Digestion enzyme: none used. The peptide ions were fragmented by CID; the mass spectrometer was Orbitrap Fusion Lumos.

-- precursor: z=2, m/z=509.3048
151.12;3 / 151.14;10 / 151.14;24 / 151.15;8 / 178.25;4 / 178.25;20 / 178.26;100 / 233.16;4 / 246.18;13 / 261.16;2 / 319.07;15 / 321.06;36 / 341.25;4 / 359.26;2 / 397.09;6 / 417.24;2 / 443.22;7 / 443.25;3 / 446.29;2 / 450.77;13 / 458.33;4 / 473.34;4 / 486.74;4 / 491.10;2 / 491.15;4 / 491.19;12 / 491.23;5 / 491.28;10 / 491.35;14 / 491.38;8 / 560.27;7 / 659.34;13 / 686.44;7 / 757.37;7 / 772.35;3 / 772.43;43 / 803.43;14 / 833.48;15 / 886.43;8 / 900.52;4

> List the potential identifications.
AIM(+15.99)DIVIKV
Posterior probability: 99%
Alternative assignments: none found

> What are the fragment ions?
y_2 at 246.18, y_3 at 359.26, y_4 at 458.33, y_6 at 686.44, y_7 at 833.48, y_7++ at 417.24, b_5 at 560.27, b_6 at 659.34, b_7 at 772.43, b_8 at 900.52, b_8++ at 450.77, y_3-H2O at 341.25